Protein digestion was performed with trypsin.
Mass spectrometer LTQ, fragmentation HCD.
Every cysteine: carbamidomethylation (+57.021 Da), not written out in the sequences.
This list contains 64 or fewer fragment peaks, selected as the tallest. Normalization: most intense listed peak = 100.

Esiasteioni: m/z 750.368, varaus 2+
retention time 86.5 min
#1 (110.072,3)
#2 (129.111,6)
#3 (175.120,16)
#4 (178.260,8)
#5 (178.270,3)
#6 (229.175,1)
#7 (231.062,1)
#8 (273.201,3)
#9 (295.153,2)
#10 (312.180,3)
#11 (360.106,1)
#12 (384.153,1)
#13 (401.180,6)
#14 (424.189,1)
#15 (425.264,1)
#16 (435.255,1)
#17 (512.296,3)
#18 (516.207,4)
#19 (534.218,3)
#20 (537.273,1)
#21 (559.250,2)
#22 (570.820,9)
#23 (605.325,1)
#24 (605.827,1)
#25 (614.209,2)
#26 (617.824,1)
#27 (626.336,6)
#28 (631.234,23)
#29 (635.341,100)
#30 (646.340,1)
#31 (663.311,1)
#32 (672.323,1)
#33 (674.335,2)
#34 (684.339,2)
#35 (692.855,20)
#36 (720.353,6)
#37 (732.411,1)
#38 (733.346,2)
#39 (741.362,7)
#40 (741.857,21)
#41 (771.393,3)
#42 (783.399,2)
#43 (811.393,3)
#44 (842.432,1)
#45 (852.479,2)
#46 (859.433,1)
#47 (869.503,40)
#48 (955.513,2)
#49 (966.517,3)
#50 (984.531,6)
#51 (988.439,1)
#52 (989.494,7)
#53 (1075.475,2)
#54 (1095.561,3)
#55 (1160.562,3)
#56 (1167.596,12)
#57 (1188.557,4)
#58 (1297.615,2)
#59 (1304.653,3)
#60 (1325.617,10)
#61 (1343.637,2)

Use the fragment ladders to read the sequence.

Precursor: m/z 750.368; charge: 2+; neutral mass: 1498.721 Da.

The y-ion series, read from the C-terminus, with a start of 19.018 (water plus a proton):
y1 175.120: +156.102 = R
y2 312.180: +137.060 = H
y3 425.264: +113.084 = L/I
y4 512.296: +87.032 = S
y 869.503: +357.207 = an unread stretch
y 984.531: +115.028 = D
Interval from the last y ion to the full peptide (MH+): 515.20 = an unread stretch

b series, reading in from the N-terminus, initial value a proton (1.007):
b2 231.062: +230.055 = maybe D + D
b3 360.106: +129.044 = E
b4 516.207: +156.101 = R
b5 631.234: +115.027 = D
b 988.439: +357.205 = an unread stretch
b 1075.475: +87.036 = S
b 1188.557: +113.082 = L/I
b 1325.617: +137.060 = H
Beyond the last b ion, up to the whole peptide (MH+, less water): 156.10 = R

These singly charged ions give only part of the sequence: <gap 230.055>ERD<gap 357.205>SLHR. L = Leu or Ile.

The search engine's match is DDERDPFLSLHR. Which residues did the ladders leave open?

DD accounts for the 230.055 gap (calc. 230.054).
PFL accounts for the 357.205 gap (calc. 357.205).
The whole peptide comes to 1498.716 Da, against 1498.721 measured.

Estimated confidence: almost certain
Interpreted peaks:
imm H: 110.072
y1: 175.120
b2: 231.062
y2-NH3: 295.153
y2: 312.180
b3: 360.106
internal DER: 401.180
y3: 425.264
y7^2: 435.255
y4: 512.296
b4: 516.207
y9^2: 570.820
b5-NH3: 614.209
y10-H2O^2: 626.336
b5: 631.234
y10^2: 635.341
b11^2: 663.311
y11-NH3^2: 684.339
y11^2: 692.855
prec-H2O^2: 741.362
prec-NH3^2: 741.857
y7-NH3: 852.479
y7: 869.503
y8-H2O: 966.517
y8: 984.531
b8: 988.439
b9: 1075.475
a10: 1160.562
b10: 1188.557
a11: 1297.615
b11: 1325.617